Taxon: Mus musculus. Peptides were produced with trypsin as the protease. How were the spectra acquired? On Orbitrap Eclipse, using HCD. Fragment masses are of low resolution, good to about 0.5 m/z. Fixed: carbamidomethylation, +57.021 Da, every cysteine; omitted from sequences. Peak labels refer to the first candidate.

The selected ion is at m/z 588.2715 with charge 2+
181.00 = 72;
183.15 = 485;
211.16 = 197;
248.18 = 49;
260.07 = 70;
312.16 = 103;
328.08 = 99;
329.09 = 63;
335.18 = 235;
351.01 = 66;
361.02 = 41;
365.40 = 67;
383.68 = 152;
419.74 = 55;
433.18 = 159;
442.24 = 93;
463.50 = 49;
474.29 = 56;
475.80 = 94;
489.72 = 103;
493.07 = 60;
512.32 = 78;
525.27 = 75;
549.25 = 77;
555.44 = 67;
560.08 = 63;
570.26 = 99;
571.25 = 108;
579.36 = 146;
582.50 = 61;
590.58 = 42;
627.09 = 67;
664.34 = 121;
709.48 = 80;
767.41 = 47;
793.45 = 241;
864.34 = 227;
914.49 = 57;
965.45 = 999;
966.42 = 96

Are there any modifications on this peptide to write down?
None to report.

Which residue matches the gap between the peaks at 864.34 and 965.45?
The observed gap, 101.11, agrees with the residue mass of threonine (T), 101.05.

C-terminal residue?
The residue is arginine (R).

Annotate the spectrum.
335.18 y2 +CR; 549.25 y4 +VD; 664.34 y5 +D; 793.45 y6 +E; 864.34 y7 +A; 965.45 y8 +T; 211.16 b2 +PI; 312.16 b3 +T; 512.32 b5 +AE; 474.29 y8-18^2; 365.40 b4-18; 183.15 a2; 433.18 y3-17 or y7^2; 579.36 precursor-18^2; 966.42 y8 13C

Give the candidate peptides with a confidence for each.
PITAEDVDCR
Posterior probability: 99%
Other possibilities: none

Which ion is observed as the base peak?
Ion y8 is the peak at m/z 965.45: the last 8 residues (TAEDVDCR), charge 1+.

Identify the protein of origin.
U3 small nucleolar RNA-associated protein 14 homolog A (Utp14a, Q640M1), residues 728 to 737.